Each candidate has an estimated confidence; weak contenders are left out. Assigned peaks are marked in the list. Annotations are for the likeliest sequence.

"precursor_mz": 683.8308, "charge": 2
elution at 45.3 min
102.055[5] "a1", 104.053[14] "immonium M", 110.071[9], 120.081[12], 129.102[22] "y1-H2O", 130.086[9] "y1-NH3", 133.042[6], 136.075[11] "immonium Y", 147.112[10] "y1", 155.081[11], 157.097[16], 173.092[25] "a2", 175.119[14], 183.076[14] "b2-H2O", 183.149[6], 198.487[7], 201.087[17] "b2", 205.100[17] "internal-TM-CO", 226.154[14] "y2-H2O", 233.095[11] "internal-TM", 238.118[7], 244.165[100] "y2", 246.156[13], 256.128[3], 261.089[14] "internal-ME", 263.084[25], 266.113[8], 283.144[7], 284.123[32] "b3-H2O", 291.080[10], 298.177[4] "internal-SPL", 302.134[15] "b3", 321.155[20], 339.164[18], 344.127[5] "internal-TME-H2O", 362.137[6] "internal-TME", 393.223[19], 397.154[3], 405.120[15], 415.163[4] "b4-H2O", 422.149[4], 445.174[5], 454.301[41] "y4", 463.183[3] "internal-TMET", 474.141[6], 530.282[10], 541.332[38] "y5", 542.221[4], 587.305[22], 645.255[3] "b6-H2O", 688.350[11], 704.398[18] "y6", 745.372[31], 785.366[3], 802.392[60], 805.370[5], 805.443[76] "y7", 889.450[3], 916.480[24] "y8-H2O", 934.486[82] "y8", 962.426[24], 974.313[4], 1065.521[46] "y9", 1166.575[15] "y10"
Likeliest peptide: EATMETYSPLPK
Certainty: confident, 99%
Other contenders: n/a
Chemical formula: C60H95N13O21S | Intensity explained: 62% | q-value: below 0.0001 | Residues whose order the peaks leave open: E1-A2, P9-L10

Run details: The sample comes from Schistosoma mansoni. The proteins underwent trypsin digestion. The measurements were made on Q Exactive HF.